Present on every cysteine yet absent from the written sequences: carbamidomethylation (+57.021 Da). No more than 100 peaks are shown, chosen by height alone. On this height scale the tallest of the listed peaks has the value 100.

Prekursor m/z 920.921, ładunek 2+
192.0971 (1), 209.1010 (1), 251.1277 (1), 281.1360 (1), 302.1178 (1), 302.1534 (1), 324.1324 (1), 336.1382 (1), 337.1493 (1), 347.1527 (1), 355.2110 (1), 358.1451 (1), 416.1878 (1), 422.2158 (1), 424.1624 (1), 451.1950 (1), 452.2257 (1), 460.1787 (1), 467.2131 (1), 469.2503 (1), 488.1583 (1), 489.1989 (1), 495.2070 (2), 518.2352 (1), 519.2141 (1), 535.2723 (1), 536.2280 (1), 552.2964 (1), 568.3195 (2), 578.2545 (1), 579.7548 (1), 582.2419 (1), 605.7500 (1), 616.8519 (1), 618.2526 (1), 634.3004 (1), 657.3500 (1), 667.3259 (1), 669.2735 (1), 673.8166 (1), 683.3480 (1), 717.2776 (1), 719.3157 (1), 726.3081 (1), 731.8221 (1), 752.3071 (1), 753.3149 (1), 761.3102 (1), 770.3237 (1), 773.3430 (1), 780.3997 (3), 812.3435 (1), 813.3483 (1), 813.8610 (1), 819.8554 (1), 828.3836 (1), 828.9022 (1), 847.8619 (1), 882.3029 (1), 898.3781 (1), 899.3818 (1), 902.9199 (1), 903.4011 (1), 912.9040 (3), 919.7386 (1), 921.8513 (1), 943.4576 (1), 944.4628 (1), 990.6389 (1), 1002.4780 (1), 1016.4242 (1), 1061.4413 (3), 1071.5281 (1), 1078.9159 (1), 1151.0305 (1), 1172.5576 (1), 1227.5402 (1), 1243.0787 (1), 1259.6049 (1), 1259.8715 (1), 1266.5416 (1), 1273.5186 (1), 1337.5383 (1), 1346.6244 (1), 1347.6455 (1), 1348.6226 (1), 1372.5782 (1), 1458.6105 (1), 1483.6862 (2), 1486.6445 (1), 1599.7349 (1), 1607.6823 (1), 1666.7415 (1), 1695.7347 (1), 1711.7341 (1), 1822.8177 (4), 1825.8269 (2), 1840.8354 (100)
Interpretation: WGNHSSTQYPDVNHAK [0.90]
Modified residues: none; Theoretical neutral mass: 1839.8289 Da; Matched intensity: 81%; Backbone bonds with an ion: 13 of 15; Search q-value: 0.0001; Source protein: Malate dehydrogenase, cytoplasmic (Mdh1, P14152); Residues: 184-199; Protein's organism: Mus musculus; Order taken from the database: W1-N3
Labelled peaks:
mz,ion
355.2110,y3
452.2257,y4-NH3
467.2131,a4
469.2503,y4
495.2070,b4
568.3195,y5
579.7548,b10++
582.2419,b5
669.2735,b6
673.8166,y12++
683.3480,y6
752.3071,b7-H2O
770.3237,b7
780.3997,y7
812.3435,b14++
847.8619,b15++
898.3781,b8
943.4576,y8
1061.4413,b9
1071.5281,y9
1172.5576,y10
1259.6049,y11
1273.5186,b11
1346.6244,y12
1372.5782,b12
1483.6862,y13
1486.6445,b13
1840.8354,prec

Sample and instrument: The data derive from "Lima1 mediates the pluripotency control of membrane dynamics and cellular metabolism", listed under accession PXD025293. The origin of the sample is Mus musculus. Sample conditions: treatment: proximity-dependent biotinylation of Lima1 interactors; extract: anti-biotin antibody enrichment of biotinylated peptides. Digestion was done with trypsin. Run on timsTOF Pro. Fragment m/z values are singly charged equivalents where a charge could be assigned, and as recorded otherwise.